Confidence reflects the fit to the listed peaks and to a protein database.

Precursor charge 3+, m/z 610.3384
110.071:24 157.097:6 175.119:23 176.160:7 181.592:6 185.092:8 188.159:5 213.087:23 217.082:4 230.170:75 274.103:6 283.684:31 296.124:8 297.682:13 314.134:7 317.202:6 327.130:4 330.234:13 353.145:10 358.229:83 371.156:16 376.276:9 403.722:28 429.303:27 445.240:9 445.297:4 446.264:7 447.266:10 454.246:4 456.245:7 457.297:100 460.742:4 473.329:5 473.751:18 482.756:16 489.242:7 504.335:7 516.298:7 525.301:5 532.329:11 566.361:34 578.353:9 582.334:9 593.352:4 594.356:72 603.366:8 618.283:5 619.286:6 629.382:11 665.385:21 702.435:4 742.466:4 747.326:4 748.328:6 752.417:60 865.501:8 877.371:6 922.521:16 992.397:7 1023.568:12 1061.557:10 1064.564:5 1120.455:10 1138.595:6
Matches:
1. (tmt)-QVHPDTGISSK(tmt)AM | confident
Precursor error: +0.8 ppm
Share of listed intensity explained: 74%
Bond coverage: 10 of 12
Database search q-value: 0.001
Peptide ends: one end was not made by the enzyme
Residues whose order the peaks leave open: K11-M13
Fragment matches: 578.353 is y3, 665.385 is y4, 752.417 is y5, 865.501 is y6, 922.521 is y7, 1023.568 is y8, 1138.595 is y9, 358.229 is b1, 457.297 is b2, 594.356 is b3, 297.682 is b3++, 403.722 is b5++, 454.246 is b6++, 482.756 is b7++, 445.240 is b6-H2O++, 473.751 is b7-H2O++, 330.234 is a1, 429.303 is a2, 566.361 is a3, 185.092 is internal-PD-CO, 213.087 is internal-PD, 217.082 is internal-DT, 274.103 is internal-DTG, 296.124 is internal-PDT-H2O, 314.134 is internal-PDT, 371.156 is internal-PDTG, 445.297 is internal-SK(tmt), 532.329 is internal-SSK(tmt), 603.366 is internal-SSK(tmt)A, 110.071 is immonium H, 230.170 is whole tag

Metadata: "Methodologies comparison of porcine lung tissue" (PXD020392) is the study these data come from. The origin of the sample is Sus scrofa domesticus. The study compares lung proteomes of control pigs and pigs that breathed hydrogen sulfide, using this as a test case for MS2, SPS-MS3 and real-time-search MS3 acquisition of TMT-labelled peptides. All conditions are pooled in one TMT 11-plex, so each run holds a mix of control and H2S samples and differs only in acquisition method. Experimental condition: material: lung tissue; tmt mix: control and hydrogen sulfide inhalation lung samples; fraction: fraction 4. Proteins were proteolysed with trypsin. Acquisition details: instrument Orbitrap Fusion Lumos, fragmentation HCD.